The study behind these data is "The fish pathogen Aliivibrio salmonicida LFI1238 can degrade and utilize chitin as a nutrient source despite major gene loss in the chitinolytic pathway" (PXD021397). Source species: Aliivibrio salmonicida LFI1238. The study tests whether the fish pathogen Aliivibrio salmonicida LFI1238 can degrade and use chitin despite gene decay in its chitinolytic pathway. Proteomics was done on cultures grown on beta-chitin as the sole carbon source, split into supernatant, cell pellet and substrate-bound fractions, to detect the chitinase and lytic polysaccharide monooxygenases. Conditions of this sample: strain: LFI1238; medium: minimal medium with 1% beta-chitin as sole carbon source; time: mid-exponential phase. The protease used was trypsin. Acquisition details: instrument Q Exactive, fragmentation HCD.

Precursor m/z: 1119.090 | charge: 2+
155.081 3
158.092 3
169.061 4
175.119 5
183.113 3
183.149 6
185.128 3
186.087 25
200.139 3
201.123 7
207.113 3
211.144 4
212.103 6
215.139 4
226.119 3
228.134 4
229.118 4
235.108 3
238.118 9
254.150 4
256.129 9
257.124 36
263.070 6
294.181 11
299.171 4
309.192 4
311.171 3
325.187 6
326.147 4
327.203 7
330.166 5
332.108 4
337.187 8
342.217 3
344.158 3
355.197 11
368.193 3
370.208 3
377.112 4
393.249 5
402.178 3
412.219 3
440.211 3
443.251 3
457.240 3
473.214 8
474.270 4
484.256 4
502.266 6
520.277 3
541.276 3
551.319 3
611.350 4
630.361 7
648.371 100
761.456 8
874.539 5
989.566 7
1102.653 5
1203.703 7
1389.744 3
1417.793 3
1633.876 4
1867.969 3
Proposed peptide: ANALSFSEDVTLDLIPGTVFK
Match confidence: near certain
Could also be: n/a
Modifications: none
Formula: C102H161N23O33
Calculated mass: 2236.1627 Da
Intensity explained: 75%
Backbone bonds with an ion: 15 of 20
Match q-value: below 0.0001
Protein match: Flp pilus assembly protein (rcpC, B6EQZ2)
Residues: 71-91
Taxon: Aliivibrio salmonicida
Fragment matches: 155.08 int(PG), 158.09 a2, 169.06 b2-NH3, 183.11 int(LS-H2O), 183.15 int(IP-CO), 185.13 int(AL), 186.09 b2, 201.12 int(LS), 207.11 int(SF-CO), 211.14 int(IP), 215.14 int(TL), 229.12 int(LD), 235.11 int(SF), 238.12 int(PGT-H2O), 256.13 int(PGT), 257.12 b3, 294.18 y2, 299.17 int(NAL), 330.17 int(TLD), 332.11 int(SED), 355.20 int(PGTV), 370.21 b4, 393.25 y3, 440.21 b5-NH3, 443.25 int(TLDL), 457.24 b5, 502.27 int(PGTVF), 551.32 y5, 630.36 y6-H2O, 648.37 y6, 761.46 y7, 874.54 y8, 989.57 y9, 1102.65 y10, 1203.70 y11, 1417.79 y13, 1633.88 y15, 1867.97 y17